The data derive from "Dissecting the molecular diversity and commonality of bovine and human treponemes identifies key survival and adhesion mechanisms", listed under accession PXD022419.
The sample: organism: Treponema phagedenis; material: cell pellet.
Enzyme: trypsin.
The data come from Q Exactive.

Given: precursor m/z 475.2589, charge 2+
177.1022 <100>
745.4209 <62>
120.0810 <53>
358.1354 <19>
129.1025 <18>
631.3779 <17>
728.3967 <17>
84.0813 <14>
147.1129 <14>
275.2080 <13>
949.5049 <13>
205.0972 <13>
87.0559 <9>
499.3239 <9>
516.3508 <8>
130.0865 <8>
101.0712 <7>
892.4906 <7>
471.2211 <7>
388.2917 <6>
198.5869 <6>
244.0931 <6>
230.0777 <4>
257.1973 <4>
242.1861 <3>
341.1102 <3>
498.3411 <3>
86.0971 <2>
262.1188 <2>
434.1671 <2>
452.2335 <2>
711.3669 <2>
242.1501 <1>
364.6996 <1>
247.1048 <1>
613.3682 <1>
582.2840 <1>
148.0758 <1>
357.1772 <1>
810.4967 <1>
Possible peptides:
#1 GFNDQLKK (99%)
Mods: none | Formula: C42H68N12O13 | Monoisotopic mass: 948.5029 Da | Precursor error: +0.4 ppm | Intensity explained: 96% | Backbone bonds with an ion: 7 of 7 | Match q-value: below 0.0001 | From protein: Basic membrane protein (tpn39b, A0A0B7GTT8) | Location: 212-219 | Precursor neutral mass: 948.503 Da | Residues whose order the peaks leave open: none
Annotated peaks:
177.1022  a2
745.4209  y6
120.0810  immonium F
358.1354  int(NDQ)
129.1025  y1-H2O
631.3779  y5
728.3967  y6-NH3
84.0813  immonium K-NH3
147.1129  y1
275.2080  y2
949.5049  precursor
205.0972  b2
87.0559  immonium N
499.3239  y4-NH3
516.3508  y4
130.0865  y1-NH3
101.0712  immonium Q
892.4906  y7
471.2211  int(NDQL)
388.2917  y3
244.0931  int(DQ)
230.0777  int(ND)
257.1973  y2-H2O
242.1861  int(LK)
498.3411  y4-H2O
86.0971  immonium L/I
262.1188  int(FN)
434.1671  b4
242.1501  int(QL)
364.6996  y6-NH3++
613.3682  y5-H2O
357.1772  int(DQL)